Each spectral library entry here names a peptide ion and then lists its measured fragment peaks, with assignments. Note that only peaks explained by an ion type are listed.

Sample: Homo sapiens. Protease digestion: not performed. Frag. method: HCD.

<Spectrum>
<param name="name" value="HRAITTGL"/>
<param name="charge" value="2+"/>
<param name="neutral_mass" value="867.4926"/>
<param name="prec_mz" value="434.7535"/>
<productMz>110.072 132.102 189.123 239.648 281.167 290.172 294.168 331.691 360.200 365.207 369.210 450.294 478.290 561.329 579.339 652.388 662.372 680.383 709.411 737.406</productMz>
<height>75.00 72.83 100.00 21.16 36.66 31.87 24.80 20.87 36.87 23.30 19.26 28.58 50.93 48.40 44.64 34.13 41.54 26.36 16.31 80.18</height>
<label>"imm H" "y1" "y2" "b4(2+)" "b5-H2O(2+)" "y3" "b2" "b6-H2O(2+)" "b7-H2O(2+)" "b3" "b7(2+)" "a4" "b4" "b5-H2O" "b5" "a6" "b6-H2O" "b6" "a7" "b7"</label>
</Spectrum>
How sure: near certain

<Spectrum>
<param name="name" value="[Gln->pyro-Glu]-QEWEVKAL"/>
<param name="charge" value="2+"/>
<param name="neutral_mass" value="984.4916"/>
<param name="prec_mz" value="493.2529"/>
<productMz>132.103 159.092 331.235 364.701 399.170 427.160 541.338 556.209 559.349 727.425</productMz>
<height>17.90 100.00 56.79 23.60 9.16 29.15 10.53 18.90 13.28 32.52</height>
<label>"y1" "imm W" "y3" "y6-NH3(2+)" "a3" "b3" "y5-H2O" "b4" "y5" "y6-H2O"</label>
</Spectrum>
How sure: very likely

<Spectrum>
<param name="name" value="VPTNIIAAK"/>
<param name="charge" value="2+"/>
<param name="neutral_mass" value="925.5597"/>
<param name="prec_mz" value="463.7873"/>
<productMz>129.102 130.086 147.113 169.134 197.129 200.140 201.123 218.150 289.188 295.139 313.150 329.182 402.269 414.253 426.233 455.278 515.354 539.320 629.401 730.447 827.500</productMz>
<height>47.21 7.32 16.33 13.38 12.08 14.31 6.17 12.31 17.28 4.61 9.69 8.69 13.14 100.00 15.31 8.74 5.62 11.41 30.54 59.53 34.43</height>
<label>"y1-H2O" "y1-NH3" "y1" "a2" "b2" "y2-H2O" "y2-NH3" "y2" "y3" "PTN-H2O internal" "PTN internal" "TNI internal" "y4" "y8(2+)" "PTNI internal" "prec-NH3(2+)" "y5" "PTNII internal" "y6" "y7" "y8"</label>
</Spectrum>
How sure: near certain

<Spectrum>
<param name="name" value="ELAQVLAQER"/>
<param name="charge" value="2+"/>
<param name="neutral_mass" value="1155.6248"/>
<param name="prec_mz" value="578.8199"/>
<productMz>175.119 200.103 215.139 225.124 243.133 296.160 299.172 313.186 424.218 442.228 503.257 616.343 715.412 826.441 843.466 914.504</productMz>
<height>14.48 31.96 67.97 16.96 22.56 15.66 13.23 15.87 10.56 15.45 54.15 100.00 88.82 20.96 46.66 70.26</height>
<label>"y1" "AQ internal" "a2" "b2-H2O" "b2" "b3-H2O" "AQV internal" "LAQ internal" "b4-H2O" "b4" "y4" "y5" "y6" "y7-NH3" "y7" "y8"</label>
</Spectrum>
How sure: near certain

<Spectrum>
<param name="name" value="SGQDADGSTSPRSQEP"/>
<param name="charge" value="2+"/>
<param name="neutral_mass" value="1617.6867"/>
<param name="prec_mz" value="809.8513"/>
<productMz>116.070 227.101 273.120 388.148 713.361 800.387 901.432 988.467 1045.486 1142.504 1143.490 1159.500 1160.510 1231.559 1346.574 1503.621</productMz>
<height>10.72 15.52 22.94 17.04 33.33 35.25 31.74 22.94 100.00 9.88 16.72 13.12 70.80 44.65 44.26 10.69</height>
<label>"y1" "y2-H2O" "b3" "b4" "y6" "y7" "y8" "y9" "y10" "y11-H2O" "y11-NH3" "b12" "y11" "y12" "y13" "b15"</label>
</Spectrum>
How sure: near certain